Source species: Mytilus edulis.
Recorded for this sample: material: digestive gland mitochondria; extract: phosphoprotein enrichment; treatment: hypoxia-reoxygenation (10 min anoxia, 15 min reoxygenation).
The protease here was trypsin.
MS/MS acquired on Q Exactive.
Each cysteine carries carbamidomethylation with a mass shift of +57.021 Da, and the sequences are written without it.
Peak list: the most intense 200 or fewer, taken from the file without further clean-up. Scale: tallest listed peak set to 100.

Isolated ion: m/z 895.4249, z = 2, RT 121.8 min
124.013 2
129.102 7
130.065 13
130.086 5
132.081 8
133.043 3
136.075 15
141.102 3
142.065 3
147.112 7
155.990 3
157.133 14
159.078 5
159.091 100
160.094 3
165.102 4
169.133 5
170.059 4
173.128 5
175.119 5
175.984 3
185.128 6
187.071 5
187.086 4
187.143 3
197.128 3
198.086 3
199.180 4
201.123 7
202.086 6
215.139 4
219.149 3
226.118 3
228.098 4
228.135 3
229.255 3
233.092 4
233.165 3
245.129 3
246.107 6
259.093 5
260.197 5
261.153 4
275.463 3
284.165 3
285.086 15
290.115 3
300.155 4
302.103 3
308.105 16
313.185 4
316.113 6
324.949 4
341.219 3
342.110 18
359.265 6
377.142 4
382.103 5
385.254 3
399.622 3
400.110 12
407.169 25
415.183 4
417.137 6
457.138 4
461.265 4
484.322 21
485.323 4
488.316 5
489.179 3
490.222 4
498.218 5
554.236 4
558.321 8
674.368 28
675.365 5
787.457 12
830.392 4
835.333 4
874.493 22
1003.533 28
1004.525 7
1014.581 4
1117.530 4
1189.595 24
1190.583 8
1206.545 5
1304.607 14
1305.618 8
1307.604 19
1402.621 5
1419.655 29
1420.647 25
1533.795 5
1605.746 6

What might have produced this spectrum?
AIWDDGEESLGEEVLK
How sure: very high

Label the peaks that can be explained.
y1 147.11, y2 260.20, y3 359.27, y4 488.32, y6 674.37, y7 787.46, y8 874.49, y9 1003.53, y11 1189.60, y12 1304.61, y13 1419.66, y14 1605.75, b2 185.13, y1-H2O 129.10, y1-NH3 130.09, y13-NH3 1402.62, a2 157.13, int GE-CO 159.08, int SL-CO 173.13, int GE 187.07, int SL 201.12, int EE 259.09, int LGE 300.16, int GEE 316.11, int GEEV 415.18, int WDD 417.14, Imm-W 159.09, Imm-W M+1 160.09, y6 M+1 675.37, y12 M+1 1305.62, y13 M+1 1420.65

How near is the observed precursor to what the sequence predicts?
The calculated m/z equals 895.4282; accordingly, the error equals -3.6 ppm.

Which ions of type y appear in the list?
y1, y2, y3, y4, y6, y7, y8, y9, y11, y12, y13 and y14.